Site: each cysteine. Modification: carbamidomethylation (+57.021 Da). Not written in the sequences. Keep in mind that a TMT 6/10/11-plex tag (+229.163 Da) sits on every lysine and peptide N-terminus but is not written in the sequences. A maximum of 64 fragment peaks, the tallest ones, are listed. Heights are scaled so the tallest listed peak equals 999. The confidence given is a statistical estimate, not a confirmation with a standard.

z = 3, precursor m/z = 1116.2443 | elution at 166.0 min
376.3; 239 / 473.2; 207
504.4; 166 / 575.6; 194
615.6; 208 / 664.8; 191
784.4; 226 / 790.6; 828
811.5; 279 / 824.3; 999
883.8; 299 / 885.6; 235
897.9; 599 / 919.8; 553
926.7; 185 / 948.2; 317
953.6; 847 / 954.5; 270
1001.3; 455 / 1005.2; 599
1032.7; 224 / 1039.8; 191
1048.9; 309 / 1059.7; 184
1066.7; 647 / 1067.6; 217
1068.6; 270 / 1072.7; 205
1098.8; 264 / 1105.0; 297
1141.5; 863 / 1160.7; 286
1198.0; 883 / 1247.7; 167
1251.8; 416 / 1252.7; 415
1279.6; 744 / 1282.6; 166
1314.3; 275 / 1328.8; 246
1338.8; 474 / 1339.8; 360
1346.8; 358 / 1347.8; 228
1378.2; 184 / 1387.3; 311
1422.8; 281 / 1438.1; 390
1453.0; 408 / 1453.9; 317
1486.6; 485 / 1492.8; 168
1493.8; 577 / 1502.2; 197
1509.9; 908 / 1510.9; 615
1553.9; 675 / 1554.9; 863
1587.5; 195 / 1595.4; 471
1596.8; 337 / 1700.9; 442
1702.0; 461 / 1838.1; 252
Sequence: DQPTLTFQSVYHFTNSGQLYSQAQK
Assignment confidence: 0.99
Alternative assignments: none close
Theoretical neutral mass: 3345.7036 Da
Mass error: +2.2 ppm
Explained intensity: 72%
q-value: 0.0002
Taxon: Homo sapiens
Observed mass: 3345.711 Da
Fragment ions:
376.3; 239 y1 / 473.2; 207 b2
504.4; 166 y2 / 575.6; 194 y3
615.6; 208 ? / 664.8; 191 ?
784.4; 226 b5 / 790.6; 828 y5
811.5; 279 ? / 824.3; 999 b12^2
883.8; 299 ? / 885.6; 235 b6
897.9; 599 b13^2 / 919.8; 553 y14^2
926.7; 185 y22^3 / 948.2; 317 b14^2
953.6; 847 y6 / 954.5; 270 y6 isotope
1001.3; 455 y15^2 / 1005.2; 599 b15^2
1032.7; 224 b7 / 1039.8; 191 b16-H2O^2
1048.9; 309 b16^2 / 1059.7; 184 ?
1066.7; 647 y7 / 1067.6; 217 y7 isotope
1068.6; 270 ? / 1072.7; 205 ?
1098.8; 264 ? / 1105.0; 297 ?
1141.5; 863 b18^2 / 1160.7; 286 b8
1198.0; 883 b19^2 / 1247.7; 167 b9
1251.8; 416 y9 / 1252.7; 415 ?
1279.6; 744 ? / 1282.6; 166 ?
1314.3; 275 ? / 1328.8; 246 b10-H2O
1338.8; 474 y10 / 1339.8; 360 y10 isotope
1346.8; 358 b10 / 1347.8; 228 b10 isotope
1378.2; 184 ? / 1387.3; 311 ?
1422.8; 281 ? / 1438.1; 390 y23^2
1453.0; 408 y11 / 1453.9; 317 y11 isotope
1486.6; 485 b24^2 / 1492.8; 168 b11-NH3 or y24-H2O^2
1493.8; 577 ? / 1502.2; 197 y24^2
1509.9; 908 b11 / 1510.9; 615 b11 isotope
1553.9; 675 y12 / 1554.9; 863 ?
1587.5; 195 ? / 1595.4; 471 ?
1596.8; 337 ? / 1700.9; 442 y13
1702.0; 461 y13 isotope / 1838.1; 252 y14

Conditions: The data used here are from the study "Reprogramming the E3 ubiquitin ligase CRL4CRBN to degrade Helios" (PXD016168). Sample organism: Homo sapiens. The sample: run type: fraction series; strain: Jurkat; material: cells; health: T-cell acute lymphoblastic leukemia cell line; time: 4 hours; tmt channels: vehicle (DMSO) x3, ALV1 1 µM, ALV2 1 µM; fraction: 18. Protease used: trypsin. MS2 spectra: CID, acquired on Orbitrap Fusion Lumos. Fragment masses are of low resolution, good to about 0.5 m/z.